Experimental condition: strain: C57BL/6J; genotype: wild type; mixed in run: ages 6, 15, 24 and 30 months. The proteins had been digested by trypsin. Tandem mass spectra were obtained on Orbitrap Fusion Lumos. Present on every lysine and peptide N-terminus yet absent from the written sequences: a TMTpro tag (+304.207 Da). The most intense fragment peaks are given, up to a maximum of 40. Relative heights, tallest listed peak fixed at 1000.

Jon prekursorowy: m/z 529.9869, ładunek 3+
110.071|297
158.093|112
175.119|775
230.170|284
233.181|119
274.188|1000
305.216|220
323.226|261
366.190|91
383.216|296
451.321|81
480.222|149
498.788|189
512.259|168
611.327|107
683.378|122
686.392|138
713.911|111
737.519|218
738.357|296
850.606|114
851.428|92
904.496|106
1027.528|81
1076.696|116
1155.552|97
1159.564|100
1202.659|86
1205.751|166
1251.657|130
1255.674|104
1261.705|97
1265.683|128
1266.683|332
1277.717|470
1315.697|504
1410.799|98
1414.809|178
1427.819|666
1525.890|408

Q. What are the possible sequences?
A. KLPEEHAR
Estimated confidence: 0.99
Alternatives: none in contention

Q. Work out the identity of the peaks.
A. H immonium = 110.071, y1-NH3 = 158.093, y1 = 175.119, whole tag = 305.216, y3-NH3 = 366.190, y3 = 383.216, y4 = 512.259, b1 = 737.519, y6 = 738.357, b2 = 850.606, y7 = 851.428, b4 = 1076.696, b5 = 1205.751

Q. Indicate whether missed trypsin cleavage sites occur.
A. 1, on the C-terminal side of K1.

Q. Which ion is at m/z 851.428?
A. That's y7 at m/z 851.428, in other words the last 7 residues (LPEEHAR), charge 1+.